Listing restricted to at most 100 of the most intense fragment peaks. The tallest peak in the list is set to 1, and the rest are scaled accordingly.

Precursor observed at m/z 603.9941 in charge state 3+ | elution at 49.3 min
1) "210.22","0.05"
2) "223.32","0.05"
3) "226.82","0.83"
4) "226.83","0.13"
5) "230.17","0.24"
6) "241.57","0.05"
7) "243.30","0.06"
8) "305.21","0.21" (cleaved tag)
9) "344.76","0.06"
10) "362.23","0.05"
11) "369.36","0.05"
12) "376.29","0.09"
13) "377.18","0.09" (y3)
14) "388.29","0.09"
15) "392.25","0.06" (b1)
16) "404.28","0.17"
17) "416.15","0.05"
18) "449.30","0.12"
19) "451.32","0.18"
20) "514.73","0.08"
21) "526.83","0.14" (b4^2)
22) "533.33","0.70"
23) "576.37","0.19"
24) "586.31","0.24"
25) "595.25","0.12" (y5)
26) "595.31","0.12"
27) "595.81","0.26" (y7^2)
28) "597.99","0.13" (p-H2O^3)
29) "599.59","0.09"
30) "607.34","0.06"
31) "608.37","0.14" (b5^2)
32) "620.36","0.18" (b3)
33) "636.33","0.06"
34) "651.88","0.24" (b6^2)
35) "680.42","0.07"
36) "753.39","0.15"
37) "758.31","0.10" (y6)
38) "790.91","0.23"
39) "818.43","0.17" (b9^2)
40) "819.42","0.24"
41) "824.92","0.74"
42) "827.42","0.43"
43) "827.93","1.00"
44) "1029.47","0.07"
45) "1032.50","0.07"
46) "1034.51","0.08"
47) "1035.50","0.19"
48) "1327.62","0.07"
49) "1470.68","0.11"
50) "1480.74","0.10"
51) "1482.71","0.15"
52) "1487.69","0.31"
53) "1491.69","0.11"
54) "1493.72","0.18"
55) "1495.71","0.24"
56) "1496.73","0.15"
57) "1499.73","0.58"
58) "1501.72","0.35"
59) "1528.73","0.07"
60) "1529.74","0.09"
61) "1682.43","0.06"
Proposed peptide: (+304.21)-SIDK(+304.21)YSMSDR (0.90)
Modified residues: a TMTpro tag on the N-terminus and a TMTpro tag on K4
Formula: C65[13C]14H130N16[15N]4O25S
Error: +0.9 ppm
Protein: Uncharacterized protein (Bd2680, Q6MJT8)
Location: 1316-1325
Order taken from the database: I2-D3, S8-D9

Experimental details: The sample derives from Bdellovibrio bacteriovorus HD100. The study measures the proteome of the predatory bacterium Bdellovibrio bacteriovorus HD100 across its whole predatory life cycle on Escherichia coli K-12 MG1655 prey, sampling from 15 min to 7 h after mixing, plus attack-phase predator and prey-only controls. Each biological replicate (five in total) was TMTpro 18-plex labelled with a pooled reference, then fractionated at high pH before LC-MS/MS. Sample details: strain: HD100 and K-12 MG1655; material: cell pellet; genotype: wild type; medium: Ca/HEPES buffer. Proteolysis was carried out with trypsin. Tandem mass spectra were obtained on Orbitrap Fusion Lumos.